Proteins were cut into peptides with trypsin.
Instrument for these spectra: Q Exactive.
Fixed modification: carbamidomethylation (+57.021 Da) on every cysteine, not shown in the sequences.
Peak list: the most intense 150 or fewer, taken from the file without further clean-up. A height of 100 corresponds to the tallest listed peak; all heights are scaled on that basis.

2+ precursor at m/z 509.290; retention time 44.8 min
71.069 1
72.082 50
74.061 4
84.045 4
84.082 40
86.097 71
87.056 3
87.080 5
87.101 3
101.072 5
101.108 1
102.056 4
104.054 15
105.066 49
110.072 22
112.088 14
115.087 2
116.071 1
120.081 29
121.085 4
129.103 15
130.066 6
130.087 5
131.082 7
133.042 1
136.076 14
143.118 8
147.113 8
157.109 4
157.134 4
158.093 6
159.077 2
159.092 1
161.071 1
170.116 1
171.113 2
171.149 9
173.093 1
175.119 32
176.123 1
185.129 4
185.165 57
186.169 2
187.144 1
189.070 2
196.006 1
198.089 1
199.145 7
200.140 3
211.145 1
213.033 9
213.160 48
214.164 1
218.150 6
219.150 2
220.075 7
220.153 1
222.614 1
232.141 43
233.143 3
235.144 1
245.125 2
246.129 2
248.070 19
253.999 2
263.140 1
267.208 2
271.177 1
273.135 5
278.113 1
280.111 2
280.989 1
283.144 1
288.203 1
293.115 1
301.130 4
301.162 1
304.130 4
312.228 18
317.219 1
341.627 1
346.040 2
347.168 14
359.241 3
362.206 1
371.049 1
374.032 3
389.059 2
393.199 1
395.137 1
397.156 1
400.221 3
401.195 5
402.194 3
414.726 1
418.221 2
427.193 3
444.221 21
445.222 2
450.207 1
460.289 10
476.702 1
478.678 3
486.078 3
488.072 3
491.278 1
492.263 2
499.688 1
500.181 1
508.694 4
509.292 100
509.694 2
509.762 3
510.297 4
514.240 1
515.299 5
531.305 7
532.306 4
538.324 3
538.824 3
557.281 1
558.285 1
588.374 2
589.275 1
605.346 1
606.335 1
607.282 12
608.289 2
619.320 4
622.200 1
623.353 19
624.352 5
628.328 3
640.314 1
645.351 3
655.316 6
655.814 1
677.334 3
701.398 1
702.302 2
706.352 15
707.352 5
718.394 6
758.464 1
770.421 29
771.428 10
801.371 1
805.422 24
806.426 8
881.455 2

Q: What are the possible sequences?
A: VIVVYPDGR
Reliability: secure, 99%

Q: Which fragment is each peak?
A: 509.292 = p++, 86.097 = immonium L/I, 185.165 = a2+, 72.082 = immonium V, 213.160 = b2+, 232.141 = y2+, 175.119 = y1+, 805.422 = y7+, 444.221 = y4+, 312.228 = b3+, 706.352 = y6+, 112.088 = immonium R-NH3, 347.168 = y3+, 136.076 = immonium Y, 607.282 = y5+, 171.149 = internal VV-CO, 806.426 = y7+ M+1, 199.145 = internal VV, 158.093 = y1-NH3+, 707.352 = y6+ M+1, 157.109 = y1-H2O+, 427.193 = y4-NH3+, 87.101 = immonium L/I M+1, 233.143 = y2+ M+1, 608.289 = y5+ M+1, 445.222 = y4+ M+1, 186.169 = a2+ M+1, 214.164 = b2+ M+1, 589.275 = y5-H2O+, 176.123 = y1+ M+1, 222.614 = y4++, 263.140 = internal VY, 235.144 = internal VY-CO, 362.206 = internal VVY
Likely also present: SCFYTAIR, 2+, precursor 509.24. Ions: 248.070 = b2+, 288.203 = y2+, 359.241 = y3+, 395.137 = b3+, 460.289 = y4+, 623.353 = y5+, 770.421 = y6+